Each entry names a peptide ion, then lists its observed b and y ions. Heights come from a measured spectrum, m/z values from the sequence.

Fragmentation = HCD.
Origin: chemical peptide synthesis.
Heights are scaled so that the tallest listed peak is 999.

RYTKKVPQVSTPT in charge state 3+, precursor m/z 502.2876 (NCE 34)
120.066:130 y1;
217.118:999 y2;
318.166:30 y3;
320.172:10 b2;
339.208:80 b5++;
388.742:220 b6++;
421.219:30 b3;
437.269:20 b7++;
501.298:130 b8++;
542.822:20 y10++;
549.314:80 b4;
550.832:140 b9++;
594.348:90 b10++;
644.872:330 b11++;
677.409:80 b5;
776.478:140 b6

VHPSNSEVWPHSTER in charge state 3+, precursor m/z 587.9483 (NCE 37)
175.119:220 y1;
237.135:739 b2;
315.154:110 y5++;
363.680:120 y6++;
405.209:30 y3;
492.241:180 y4;
614.291:100 y10++;
629.300:160 y5;
726.353:999 y6;
751.337:90 b7;
763.355:80 y13++;
850.405:70 b8;
912.432:420 y7;
1011.501:180 y8;
1140.543:70 y9;
1227.575:90 y10;
1341.618:80 y11;
1428.650:70 y12

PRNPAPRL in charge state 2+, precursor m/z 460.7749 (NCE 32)
132.102:312 y1;
254.161:624 b2;
268.651:109 b5++;
368.204:265 b3;
385.256:125 y3;
395.228:546 b7++;
412.248:125 y7++;
456.293:62 y4;
536.294:999 b5;
553.346:890 y5;
633.347:78 b6;
667.389:937 y6;
789.448:125 b7

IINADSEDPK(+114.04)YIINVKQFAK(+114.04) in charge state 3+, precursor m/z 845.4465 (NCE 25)
227.175:480 b2;
261.156:320 y1;
332.193:130 y2;
341.218:300 b3;
412.255:100 b4;
479.261:80 y3;
527.282:110 b5;
531.309:40 y8++;
599.291:40 b10++;
607.320:60 y4;
680.823:30 b11++;
735.415:180 y5;
737.365:30 b12++;
834.483:90 y6;
838.978:460 y12++;
858.384:140 b8;
896.491:120 y13++;
948.526:310 y7;
961.013:100 y14++;
1004.529:270 y15++;
1061.610:250 y8;
1062.042:420 y16++;
1097.561:410 y17++;
1102.073:50 b18++;
1137.592:120 b19++;
1154.582:999 y18++;
1174.694:110 y9;
1211.124:70 y19++;
1337.758:60 y10;
1360.638:60 b11

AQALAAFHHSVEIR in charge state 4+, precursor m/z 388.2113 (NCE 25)
175.119:40 y1;
200.103:160 b2;
271.140:60 b3;
288.203:160 y2;
342.182:30 y8+++;
365.861:30 y9+++;
370.706:80 y6++;
384.224:10 b4;
389.540:80 y10+++;
417.246:120 y3;
427.235:80 y11+++;
439.236:240 y7++;
450.914:40 y12+++;
455.261:10 b5;
512.770:200 y8++;
516.314:30 y4;
548.288:390 y9++;
583.807:999 y10++;
603.346:140 y5;
640.349:120 y11++;
675.867:10 y12++;
740.405:190 y6;
877.464:30 y7

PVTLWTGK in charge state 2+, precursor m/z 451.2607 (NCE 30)
147.113:100 y1;
197.128:300 b2;
204.134:150 y2;
298.176:120 b3;
305.182:300 y3;
411.260:20 b4;
491.261:250 y4;
597.340:20 b5;
604.345:140 y5;
705.393:999 y6;
804.461:390 y7

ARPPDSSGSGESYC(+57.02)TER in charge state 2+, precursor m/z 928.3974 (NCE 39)
175.119:789 y1;
228.146:999 b2;
304.162:105 y2;
405.209:158 y3;
521.233:105 b11++;
537.278:683 b5;
565.240:105 y4;
814.828:552 y15++;
815.335:710 y6;
1001.399:263 y8;
1041.460:447 b11;
1088.431:105 y9;
1128.492:131 b12;
1145.453:210 y10;
1232.485:131 y11;
1319.517:736 y12;
1434.544:184 y13;
1531.597:315 y14;
1628.649:394 y15

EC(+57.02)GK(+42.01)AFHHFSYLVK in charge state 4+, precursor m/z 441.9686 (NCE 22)
147.113:50 y1;
246.181:40 y2;
359.265:40 y3;
378.718:30 y6++;
416.889:100 y10+++;
447.248:30 y7++;
473.591:90 y11+++;
492.598:999 y12+++;
505.219:30 b8++;
515.777:80 y8++;
522.329:60 y4;
545.942:140 y13+++;
589.311:80 y9++;
609.361:40 y5;
622.269:10 b10++;
624.830:190 y10++;
703.801:20 b11++;
756.429:20 y6;
760.343:20 b12++;
893.488:10 y7

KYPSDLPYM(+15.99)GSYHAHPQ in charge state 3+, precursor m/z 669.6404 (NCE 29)
147.076:236 y1;
244.129:999 y2;
292.166:436 b2;
295.146:18 y5++;
376.677:18 y6++;
381.188:109 y3;
401.211:91 b7++;
420.193:18 y7++;
448.704:36 y8++;
452.225:73 y4;
522.222:73 y9++;
556.260:18 b9++;
584.771:18 b10++;
589.284:127 y5;
591.277:109 b5;
603.753:36 y10++;
652.280:545 y11++;
704.361:309 b6;
708.822:127 y12++;
709.818:18 b12++;
752.347:91 y6;
766.335:36 y13++;
778.348:55 b13++;
809.851:91 y14++;
813.867:55 b14++;
839.379:55 y7;
858.378:690 y15++;
882.396:127 b15++;
896.401:236 y8;
939.909:91 y16++;
964.477:91 b8;
1043.436:91 y9;
1206.500:36 y10;
1303.552:182 y11

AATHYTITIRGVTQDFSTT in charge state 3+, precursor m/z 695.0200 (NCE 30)
120.066:190 y1;
143.081:40 b2;
221.113:210 y2;
308.145:30 y3;
381.188:140 b4;
544.251:170 b5;
564.812:60 b10++;
593.322:30 b11++;
642.857:140 b12++;
645.299:80 b6;
693.380:210 b13++;
757.410:140 b14++;
758.383:90 b7;
814.923:999 b15++;
888.457:300 b16++;
931.973:250 b17++

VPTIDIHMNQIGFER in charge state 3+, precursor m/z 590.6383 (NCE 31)
175.119:125 y1;
197.128:187 b2;
298.176:42 b3;
304.162:21 y2;
388.719:42 b7++;
451.230:42 y3;
454.239:21 b8++;
508.251:458 y4;
511.260:21 b9++;
566.272:354 y9++;
575.290:42 b10++;
621.336:208 y5;
622.814:416 y10++;
680.327:354 y11++;
736.869:604 y12++;
749.394:125 y6;
776.430:21 b7;
787.393:999 y13++;
835.920:583 y14++;
863.437:271 y7;
994.477:271 y8;
1131.536:167 y9;
1244.620:21 y10;
1359.647:21 y11

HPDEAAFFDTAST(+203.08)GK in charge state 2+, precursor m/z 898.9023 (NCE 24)
204.134:30 y2;
235.119:999 b2;
350.146:60 b3;
479.188:70 b4;
508.261:20 y3;
550.226:60 b5;
595.293:20 y4;
621.263:70 b6;
767.378:140 y6;
768.331:120 b7;
830.373:210 y14++;
882.405:20 y7;
915.400:30 b8;
1029.474:30 y8;
1030.427:190 b9;
1176.542:20 y9;
1202.511:60 b11;
1247.579:30 y10;
1289.543:20 b12;
1447.659:30 y12;
1562.686:290 y13